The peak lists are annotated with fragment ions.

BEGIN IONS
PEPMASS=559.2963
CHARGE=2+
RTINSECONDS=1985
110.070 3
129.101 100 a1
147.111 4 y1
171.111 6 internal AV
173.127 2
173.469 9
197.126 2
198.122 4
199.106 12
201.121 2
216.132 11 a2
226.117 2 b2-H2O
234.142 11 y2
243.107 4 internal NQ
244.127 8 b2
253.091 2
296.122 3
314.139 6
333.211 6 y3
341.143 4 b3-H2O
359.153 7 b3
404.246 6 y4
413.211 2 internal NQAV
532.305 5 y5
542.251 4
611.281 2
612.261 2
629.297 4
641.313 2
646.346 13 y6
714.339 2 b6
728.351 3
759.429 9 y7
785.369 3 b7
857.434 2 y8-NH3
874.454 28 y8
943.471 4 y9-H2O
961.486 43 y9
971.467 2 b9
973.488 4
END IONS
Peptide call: [+57.0215]-VSDLNQAVSK
Reliability: moderate, 70%
Lower-ranked matches: none of these (very weak, 30%)

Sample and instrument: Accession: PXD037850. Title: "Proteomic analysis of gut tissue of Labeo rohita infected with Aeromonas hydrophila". The sample is from Labeo rohita. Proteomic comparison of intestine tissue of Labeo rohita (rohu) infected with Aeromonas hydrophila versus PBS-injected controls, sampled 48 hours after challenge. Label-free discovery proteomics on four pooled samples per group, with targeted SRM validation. Experimental condition: material: intestine tissue; treatment: vehicle (PBS injection); time: 48 hours post infection. Protein cleavage by trypsin. The measurements used Orbitrap Fusion as the mass spectrometer and HCD for fragmentation.